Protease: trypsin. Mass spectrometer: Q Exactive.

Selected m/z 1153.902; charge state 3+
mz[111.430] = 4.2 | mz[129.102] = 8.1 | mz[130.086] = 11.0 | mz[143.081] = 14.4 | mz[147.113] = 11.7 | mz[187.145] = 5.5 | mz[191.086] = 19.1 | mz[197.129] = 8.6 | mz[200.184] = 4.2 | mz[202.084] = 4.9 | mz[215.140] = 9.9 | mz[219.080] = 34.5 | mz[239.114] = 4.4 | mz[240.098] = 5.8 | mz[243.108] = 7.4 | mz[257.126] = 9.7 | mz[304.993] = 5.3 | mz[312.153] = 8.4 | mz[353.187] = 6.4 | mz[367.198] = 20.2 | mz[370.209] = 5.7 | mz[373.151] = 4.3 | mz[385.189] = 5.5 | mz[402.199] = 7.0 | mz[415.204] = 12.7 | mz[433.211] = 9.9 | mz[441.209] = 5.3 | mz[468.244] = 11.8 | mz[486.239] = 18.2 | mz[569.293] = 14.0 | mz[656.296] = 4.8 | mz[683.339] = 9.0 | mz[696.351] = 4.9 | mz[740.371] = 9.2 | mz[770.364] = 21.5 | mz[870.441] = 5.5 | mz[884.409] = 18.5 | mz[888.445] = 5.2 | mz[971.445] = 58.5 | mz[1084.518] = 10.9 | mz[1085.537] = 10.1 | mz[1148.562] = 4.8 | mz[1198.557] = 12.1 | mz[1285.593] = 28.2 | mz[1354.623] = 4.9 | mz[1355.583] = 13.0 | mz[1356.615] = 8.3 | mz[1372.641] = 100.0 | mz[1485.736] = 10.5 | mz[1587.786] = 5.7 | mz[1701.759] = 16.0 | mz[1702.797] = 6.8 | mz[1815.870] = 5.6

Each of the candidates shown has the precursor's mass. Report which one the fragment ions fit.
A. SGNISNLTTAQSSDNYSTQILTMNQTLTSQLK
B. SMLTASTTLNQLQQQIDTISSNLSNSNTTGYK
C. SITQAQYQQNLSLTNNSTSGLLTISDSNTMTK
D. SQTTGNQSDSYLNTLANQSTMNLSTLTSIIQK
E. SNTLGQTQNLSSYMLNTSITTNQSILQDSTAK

Best fit: B
The number of matched b and y ions is 2 for A, 17 for B, 1 for C, 1 for D and 2 for E.

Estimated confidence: almost certain
Peak assignments:
mz,ion
129.10,y1-H2O
130.09,y1-NH3
147.11,y1
187.15,int LT-CO
191.09,a2
197.13,int LT-H2O
202.08,int SN
215.14,int LT
219.08,b2
243.11,int NQ
257.13,int QQ
367.20,y3
370.21,int QLQ
402.20,int ISSN
415.20,b4-H2O
433.21,b4
468.24,y4
486.24,b5-H2O
569.29,y5
683.34,y6
770.36,y7
884.41,y8
888.45,b9-H2O
971.45,y9
1084.52,y10
1148.56,b11
1198.56,y11
1285.59,y12
1354.62,y13-H2O
1355.58,y13-NH3
1372.64,y13
1485.74,y14
1701.76,y16